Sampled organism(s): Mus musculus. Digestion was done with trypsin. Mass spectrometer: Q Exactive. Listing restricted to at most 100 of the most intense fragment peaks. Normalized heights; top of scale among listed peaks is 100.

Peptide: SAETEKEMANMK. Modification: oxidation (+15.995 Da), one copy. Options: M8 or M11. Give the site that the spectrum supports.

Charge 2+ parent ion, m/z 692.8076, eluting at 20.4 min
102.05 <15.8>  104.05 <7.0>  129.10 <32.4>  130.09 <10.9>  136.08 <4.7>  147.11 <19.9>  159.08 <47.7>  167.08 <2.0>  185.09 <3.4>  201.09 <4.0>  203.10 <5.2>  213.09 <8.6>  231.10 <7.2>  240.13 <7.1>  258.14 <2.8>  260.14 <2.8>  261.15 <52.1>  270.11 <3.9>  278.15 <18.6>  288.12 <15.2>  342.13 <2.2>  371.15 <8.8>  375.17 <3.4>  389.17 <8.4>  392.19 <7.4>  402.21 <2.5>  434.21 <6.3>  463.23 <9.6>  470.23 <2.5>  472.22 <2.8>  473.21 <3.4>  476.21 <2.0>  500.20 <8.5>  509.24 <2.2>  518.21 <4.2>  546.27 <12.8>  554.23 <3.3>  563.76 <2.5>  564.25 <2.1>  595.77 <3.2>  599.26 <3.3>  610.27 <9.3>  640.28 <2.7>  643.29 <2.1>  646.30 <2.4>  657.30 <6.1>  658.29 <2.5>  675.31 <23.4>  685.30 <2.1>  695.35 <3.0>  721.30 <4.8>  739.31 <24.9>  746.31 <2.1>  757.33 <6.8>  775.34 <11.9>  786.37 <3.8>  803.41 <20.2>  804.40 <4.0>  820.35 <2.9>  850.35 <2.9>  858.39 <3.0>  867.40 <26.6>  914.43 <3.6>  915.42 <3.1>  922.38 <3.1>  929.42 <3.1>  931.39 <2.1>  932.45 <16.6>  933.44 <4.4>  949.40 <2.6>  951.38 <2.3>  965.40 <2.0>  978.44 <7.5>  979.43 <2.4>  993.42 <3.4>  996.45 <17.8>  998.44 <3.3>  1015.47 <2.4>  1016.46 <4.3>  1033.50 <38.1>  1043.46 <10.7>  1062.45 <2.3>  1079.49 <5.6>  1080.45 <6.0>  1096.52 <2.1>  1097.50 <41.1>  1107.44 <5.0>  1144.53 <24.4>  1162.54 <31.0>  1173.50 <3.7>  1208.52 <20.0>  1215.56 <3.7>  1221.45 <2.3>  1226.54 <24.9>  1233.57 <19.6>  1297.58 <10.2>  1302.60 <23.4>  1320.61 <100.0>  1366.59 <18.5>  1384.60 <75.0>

M8 accounts for y2 at 278.15, y3 at 392.19 and y4 at 463.23, which M11 cannot do. Answer: M8 (SAETEKEM[Oxidation]ANMK).

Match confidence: high
Explained peaks:
104.05  imm(M)
129.10  y1-H2O
130.09  y1-NH3
147.11  y1
159.08  b2
260.14  y2-H2O
270.11  b3-H2O
278.15  y2
288.12  b3
371.15  b4-H2O
375.17  y3-NH3
389.17  b4
392.19  y3
402.21  y7-CH4SO²⁺
434.21  y7²⁺
463.23  y4
476.21  int. KEM[Oxidation]A
500.20  b5-H2O
518.21  b5
546.27  y5-CH4SO
554.23  b10²⁺
610.27  y5
640.28  y11-H2O²⁺
646.30  b6
675.31  y6-CH4SO
721.30  y6-H2O
739.31  y6
757.33  b7-H2O
775.34  b7
803.41  y7-CH4SO
858.39  b8-CH4SO
867.40  y7
922.38  b8
929.42  b9-CH4SO
932.45  y8-CH4SO
978.44  y8-H2O
979.43  y8-NH3
993.42  b9
996.45  y8
1033.50  y9-CH4SO
1043.46  b10-CH4SO
1079.49  y9-H2O
1080.45  y9-NH3
1097.50  y9
1162.54  y10-CH4SO
1208.52  y10-H2O
1226.54  y10
1233.57  y11-CH4SO
1297.58  y11
1384.60  prec